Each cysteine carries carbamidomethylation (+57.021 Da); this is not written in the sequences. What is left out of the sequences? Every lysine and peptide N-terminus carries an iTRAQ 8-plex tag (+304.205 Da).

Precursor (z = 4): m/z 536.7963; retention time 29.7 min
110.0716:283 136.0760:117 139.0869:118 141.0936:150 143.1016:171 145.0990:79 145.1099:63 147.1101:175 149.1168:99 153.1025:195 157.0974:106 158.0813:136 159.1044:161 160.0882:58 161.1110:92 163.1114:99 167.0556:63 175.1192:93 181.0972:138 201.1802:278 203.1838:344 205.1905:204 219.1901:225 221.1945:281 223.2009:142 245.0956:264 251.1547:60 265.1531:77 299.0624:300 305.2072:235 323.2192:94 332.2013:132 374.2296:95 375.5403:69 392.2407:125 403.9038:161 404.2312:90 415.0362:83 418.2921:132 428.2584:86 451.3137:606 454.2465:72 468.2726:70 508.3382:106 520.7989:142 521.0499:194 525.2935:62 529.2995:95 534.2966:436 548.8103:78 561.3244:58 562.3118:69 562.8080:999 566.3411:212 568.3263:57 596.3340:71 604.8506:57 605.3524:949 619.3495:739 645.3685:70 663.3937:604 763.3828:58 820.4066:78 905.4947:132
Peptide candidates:
1) SHLGRPDGIPM[Oxidation]PDK	75%
2) SHLGRPDGIP[Oxidation]MPDK	25%
Measured neutral mass: 2143.156 Da
Fragment annotation under the best match: b8 2+ 562.8080, b9 2+ 619.3495, y1 451.3137, y3 663.3937, b7 2+ 534.2966, imm(H) 110.0716, y2 566.3411, prec-CH4SO 4+ 13C 521.0499, prec-CH4SO 4+ 520.7989, y3 2+ 332.2013, b1 392.2407, b2 529.2995, b5 2+ 428.2584, b2 2+ 265.1531, y5 2+ 454.2465, b6-NH3 2+ 468.2726, b8 3+ 375.5403, b7-H2O 2+ 525.2935

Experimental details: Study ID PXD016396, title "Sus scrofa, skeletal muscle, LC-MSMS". The sample was obtained from Sus scrofa domesticus. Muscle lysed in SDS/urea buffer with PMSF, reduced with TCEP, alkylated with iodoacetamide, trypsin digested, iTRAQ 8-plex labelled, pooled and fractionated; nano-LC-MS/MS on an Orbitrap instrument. The sample: run type: fraction series; strain: Duroc x Landrace x Large White crossbred; material: longissimus dorsi skeletal muscle; multiplexed diets: control (1.31% lysine), lysine deficiency (0.83% lysine), lysine rescue, pooled reference; fraction: 14. The digestion used trypsin. Precursors were fragmented using HCD; instrument: Orbitrap Fusion.